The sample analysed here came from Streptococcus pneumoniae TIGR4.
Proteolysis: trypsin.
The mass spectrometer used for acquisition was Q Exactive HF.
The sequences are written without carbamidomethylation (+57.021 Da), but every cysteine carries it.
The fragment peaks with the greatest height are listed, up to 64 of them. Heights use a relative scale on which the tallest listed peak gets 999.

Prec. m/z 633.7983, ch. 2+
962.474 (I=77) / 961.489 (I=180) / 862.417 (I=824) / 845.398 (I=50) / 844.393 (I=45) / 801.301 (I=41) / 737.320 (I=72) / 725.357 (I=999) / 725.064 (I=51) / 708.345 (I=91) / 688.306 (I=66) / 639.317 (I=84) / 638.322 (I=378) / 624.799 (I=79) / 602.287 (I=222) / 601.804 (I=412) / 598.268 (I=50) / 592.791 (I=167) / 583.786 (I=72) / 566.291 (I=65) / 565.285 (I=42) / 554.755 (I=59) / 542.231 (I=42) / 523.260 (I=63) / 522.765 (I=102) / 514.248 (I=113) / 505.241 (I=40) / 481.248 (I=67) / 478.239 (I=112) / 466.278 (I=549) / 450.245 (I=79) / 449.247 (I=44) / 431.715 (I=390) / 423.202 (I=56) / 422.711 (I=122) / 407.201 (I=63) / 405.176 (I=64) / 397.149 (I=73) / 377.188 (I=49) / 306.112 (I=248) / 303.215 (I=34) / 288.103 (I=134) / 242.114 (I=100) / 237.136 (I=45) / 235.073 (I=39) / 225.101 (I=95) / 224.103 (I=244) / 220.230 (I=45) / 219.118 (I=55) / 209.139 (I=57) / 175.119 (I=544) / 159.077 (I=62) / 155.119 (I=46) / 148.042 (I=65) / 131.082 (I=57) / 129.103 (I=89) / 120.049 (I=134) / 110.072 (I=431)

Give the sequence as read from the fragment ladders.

Neutral precursor mass: 1265.582 Da, from m/z 633.7983 at charge 2+.

y ions in order from the C-terminus, measured from water plus a proton (19.018):
y1 175.119: +156.101 = R
y2 303.215: +128.096 = K
y3 466.278: +163.063 = Y
y5 638.322: +172.044 = perhaps D + G (order unknown)
y6 725.357: +87.035 = S
y7 862.417: +137.060 = H
y8 961.489: +99.072 = V
From the last y ion up to MH+: 305.10 = a gap, not read here

b ions in order from the N-terminus, measured from a proton (1.007):
b2 159.077: +158.070 = perhaps A + S, or G + T (order unknown)
b3 306.112: +147.035 = M(+15.99)
b4 405.176: +99.064 = V
b5 542.231: +137.055 = H

Partial sequence: (158.070 Da)M[Oxidation]VHS(172.044 Da)YKR.

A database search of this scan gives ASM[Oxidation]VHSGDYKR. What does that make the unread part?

158.070: AS, 158.069 by calculation
172.044: GD, 172.048 by calculation
The peptide's calculated mass is 1265.582 Da.

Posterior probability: 99%
Ion assignments:
mz,ion
110.072,immonium H
131.082,a2
159.077,b2
175.119,y1
209.139,internal-VH-CO
235.073,internal-SM[Oxidation]
237.136,internal-VH
242.114,b3-CH4SO
288.103,b3-H2O
303.215,y2
306.112,b3
377.188,a4
397.149,internal-HSGD
405.176,b4
422.711,y7-H2O²⁺
423.202,y7-NH3²⁺
431.715,y7²⁺
449.247,y3-NH3
466.278,y3
478.239,b5-CH4SO
481.248,y8²⁺
514.248,a5
542.231,b5
601.804,precursor-CH4SO²⁺
624.799,precursor-H2O²⁺
638.322,y5
725.357,y6
737.320,b8-CH4SO
845.398,y7-NH3
862.417,y7
961.489,y8